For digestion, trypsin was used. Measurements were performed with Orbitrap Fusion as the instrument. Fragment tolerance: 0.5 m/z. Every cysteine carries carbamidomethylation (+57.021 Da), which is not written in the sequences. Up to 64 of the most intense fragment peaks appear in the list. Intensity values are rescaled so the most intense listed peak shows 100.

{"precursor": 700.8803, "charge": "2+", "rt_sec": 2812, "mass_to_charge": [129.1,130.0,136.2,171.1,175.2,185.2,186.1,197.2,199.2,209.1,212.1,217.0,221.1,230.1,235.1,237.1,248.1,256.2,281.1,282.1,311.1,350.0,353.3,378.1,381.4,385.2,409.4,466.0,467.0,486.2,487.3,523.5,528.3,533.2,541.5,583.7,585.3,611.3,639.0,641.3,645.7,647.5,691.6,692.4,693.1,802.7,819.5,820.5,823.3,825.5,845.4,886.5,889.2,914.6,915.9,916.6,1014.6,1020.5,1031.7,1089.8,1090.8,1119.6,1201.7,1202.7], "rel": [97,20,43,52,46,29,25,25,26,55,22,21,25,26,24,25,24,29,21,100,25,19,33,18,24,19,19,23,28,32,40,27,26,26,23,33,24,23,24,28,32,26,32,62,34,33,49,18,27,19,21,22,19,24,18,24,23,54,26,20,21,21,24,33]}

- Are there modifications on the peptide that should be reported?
  Nope.

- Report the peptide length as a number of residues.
  Length: 13 residues.

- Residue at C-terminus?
  K, that is, lysine.

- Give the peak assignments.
  129.1 = y1-H2O; 230.1 = y2-H2O; 248.1 = y2; 282.1 = b3; 528.3 = b5; 533.2 = y5; 641.3 = b6; 647.5 = y6; 691.6 = precursor-H2O 2+; 1020.5 = y9; 1119.6 = y10

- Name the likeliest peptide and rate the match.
  SGHVFIINGDLTK
Probability correct: 0.99
Competing matches: n/a

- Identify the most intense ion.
  At m/z 282.1 the ion is b3, which denotes the first 3 residues (SGH), charge 1+.